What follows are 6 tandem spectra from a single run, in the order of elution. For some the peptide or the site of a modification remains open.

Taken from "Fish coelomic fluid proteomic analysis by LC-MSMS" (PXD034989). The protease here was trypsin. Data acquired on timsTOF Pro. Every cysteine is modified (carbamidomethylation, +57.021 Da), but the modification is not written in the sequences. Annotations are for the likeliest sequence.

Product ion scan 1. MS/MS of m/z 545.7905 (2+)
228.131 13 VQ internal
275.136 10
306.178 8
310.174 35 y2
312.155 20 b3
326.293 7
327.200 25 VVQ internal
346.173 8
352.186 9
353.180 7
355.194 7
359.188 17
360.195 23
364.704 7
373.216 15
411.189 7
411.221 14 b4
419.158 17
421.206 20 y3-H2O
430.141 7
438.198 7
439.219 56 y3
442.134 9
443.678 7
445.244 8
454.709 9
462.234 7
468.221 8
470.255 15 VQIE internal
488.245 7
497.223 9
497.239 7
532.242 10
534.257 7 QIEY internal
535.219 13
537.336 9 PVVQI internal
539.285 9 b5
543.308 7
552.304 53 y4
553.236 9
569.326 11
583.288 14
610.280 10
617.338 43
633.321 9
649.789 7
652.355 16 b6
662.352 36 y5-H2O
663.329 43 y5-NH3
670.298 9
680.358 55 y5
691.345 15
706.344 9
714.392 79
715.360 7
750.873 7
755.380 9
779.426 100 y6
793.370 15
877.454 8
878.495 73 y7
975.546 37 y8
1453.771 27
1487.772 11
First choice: DPVVQIEYK - 70% / DPVVQLEYK - 25%
Likely co-fragmented peptide: VNYPPFTPR [z=2] - 373.216 y3, 617.338 y5, 714.392 y6, 877.454 y7

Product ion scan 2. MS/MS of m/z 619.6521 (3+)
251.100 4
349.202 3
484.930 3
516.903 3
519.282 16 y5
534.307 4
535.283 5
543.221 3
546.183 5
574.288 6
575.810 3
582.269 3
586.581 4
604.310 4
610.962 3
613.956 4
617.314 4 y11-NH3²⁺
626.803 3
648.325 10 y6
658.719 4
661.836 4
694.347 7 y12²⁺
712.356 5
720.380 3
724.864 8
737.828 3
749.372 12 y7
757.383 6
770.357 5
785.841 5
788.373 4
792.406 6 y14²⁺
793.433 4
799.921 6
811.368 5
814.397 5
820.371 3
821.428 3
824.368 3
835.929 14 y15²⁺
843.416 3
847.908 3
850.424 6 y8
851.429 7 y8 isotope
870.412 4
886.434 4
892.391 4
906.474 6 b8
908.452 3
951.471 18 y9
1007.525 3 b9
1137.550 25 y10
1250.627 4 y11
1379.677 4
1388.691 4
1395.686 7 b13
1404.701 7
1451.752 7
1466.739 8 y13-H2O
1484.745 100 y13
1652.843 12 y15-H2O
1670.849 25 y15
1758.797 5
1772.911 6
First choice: SVSVPHLWTTTEGTSVR - 99%

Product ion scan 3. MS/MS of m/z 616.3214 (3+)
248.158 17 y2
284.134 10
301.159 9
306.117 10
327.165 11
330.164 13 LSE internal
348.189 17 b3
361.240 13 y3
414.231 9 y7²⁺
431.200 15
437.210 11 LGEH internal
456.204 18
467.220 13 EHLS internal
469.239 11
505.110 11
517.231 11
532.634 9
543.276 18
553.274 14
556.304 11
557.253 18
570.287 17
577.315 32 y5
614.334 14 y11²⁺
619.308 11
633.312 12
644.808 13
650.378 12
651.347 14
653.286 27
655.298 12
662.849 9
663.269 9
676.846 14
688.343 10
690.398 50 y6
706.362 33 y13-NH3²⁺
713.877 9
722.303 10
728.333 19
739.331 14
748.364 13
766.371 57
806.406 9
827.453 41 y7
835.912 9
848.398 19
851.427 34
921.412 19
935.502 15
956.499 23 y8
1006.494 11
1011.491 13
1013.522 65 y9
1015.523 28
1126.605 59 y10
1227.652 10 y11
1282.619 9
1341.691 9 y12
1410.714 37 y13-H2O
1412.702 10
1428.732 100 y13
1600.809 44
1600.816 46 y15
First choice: FVTASNTLGEHLSELTK - 99%

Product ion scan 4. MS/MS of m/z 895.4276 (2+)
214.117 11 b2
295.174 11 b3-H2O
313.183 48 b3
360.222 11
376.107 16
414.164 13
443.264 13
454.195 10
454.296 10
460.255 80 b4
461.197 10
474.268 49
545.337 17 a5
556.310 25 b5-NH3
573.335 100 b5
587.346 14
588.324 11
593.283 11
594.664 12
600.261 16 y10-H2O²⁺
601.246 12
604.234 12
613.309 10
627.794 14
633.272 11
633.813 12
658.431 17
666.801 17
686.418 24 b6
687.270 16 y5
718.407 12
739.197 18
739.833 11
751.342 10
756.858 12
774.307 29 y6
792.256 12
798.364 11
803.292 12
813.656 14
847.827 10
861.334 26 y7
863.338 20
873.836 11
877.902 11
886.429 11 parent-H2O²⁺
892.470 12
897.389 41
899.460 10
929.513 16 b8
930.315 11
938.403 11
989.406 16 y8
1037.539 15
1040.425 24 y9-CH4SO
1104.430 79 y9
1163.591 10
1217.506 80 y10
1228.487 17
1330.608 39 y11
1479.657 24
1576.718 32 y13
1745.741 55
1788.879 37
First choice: NVVFIIDQSSSM[+15.9949]YDR - 99%

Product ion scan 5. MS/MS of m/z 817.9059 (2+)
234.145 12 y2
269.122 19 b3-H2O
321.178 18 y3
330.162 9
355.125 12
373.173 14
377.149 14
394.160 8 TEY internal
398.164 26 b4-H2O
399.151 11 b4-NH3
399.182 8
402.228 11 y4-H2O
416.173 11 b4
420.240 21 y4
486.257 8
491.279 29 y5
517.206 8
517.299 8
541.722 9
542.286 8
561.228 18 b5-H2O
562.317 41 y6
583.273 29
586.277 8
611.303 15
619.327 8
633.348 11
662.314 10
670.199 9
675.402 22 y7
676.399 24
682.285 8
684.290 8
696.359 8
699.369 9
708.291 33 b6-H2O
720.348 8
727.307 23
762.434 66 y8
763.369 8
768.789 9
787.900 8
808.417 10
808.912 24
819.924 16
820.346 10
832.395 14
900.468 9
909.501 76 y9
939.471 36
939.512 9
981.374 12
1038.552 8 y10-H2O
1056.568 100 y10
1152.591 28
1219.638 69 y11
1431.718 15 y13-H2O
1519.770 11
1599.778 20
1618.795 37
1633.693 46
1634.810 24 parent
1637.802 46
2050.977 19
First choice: ANTEYFFSLAAVSSK - 99%

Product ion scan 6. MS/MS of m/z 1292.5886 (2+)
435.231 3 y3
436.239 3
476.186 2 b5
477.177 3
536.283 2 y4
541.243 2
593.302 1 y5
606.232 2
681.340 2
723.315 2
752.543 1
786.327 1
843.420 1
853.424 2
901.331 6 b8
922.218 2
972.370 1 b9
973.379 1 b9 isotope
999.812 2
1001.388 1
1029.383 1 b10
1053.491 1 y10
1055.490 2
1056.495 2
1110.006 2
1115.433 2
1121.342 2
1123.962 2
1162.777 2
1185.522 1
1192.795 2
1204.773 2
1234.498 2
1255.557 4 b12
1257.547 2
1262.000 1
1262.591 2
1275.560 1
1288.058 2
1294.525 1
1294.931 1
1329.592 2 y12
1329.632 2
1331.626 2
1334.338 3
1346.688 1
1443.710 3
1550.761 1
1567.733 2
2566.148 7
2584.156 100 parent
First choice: DGM[+15.9949]GVFYDAGLLFESNTASGTPYR - 90%